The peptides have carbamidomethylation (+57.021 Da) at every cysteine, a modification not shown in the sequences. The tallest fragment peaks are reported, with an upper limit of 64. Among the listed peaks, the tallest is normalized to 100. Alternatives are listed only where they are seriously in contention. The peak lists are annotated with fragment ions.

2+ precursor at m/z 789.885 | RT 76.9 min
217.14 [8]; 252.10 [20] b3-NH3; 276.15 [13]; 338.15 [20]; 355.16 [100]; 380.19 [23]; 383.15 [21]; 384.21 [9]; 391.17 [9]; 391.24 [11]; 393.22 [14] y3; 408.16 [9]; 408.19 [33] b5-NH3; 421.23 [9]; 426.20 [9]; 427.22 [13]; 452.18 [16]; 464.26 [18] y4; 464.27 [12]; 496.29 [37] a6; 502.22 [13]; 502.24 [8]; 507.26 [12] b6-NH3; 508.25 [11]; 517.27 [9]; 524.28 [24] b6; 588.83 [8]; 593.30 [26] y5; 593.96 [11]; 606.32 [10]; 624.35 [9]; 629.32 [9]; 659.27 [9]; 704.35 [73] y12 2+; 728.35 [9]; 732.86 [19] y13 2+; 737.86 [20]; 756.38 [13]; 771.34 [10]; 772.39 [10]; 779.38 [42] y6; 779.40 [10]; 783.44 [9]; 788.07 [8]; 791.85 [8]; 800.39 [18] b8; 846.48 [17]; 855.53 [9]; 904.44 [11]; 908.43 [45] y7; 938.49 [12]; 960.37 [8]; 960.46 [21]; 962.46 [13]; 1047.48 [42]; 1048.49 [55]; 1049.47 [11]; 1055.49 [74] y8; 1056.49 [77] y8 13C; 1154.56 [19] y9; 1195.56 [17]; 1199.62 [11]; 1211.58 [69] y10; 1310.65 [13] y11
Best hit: NGPVGVFEWEAFAR
Estimated confidence: confident, 99%
Theoretical neutral mass: 1577.7627 Da; Intensity explained: 47%; Bonds covered: 11 of 13; Protein's organism: Homo sapiens; Neutral mass: 1577.755 Da; Peptide ends: one end was not made by the enzyme; Residues whose order the peaks leave open: F12-R14

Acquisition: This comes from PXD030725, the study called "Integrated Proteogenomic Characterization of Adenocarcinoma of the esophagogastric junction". Sample origin: Homo sapiens. Recorded for this sample: material: esophagogastric junction tissue. The proteins underwent trypsin digestion. Instrument for these spectra: autoflex.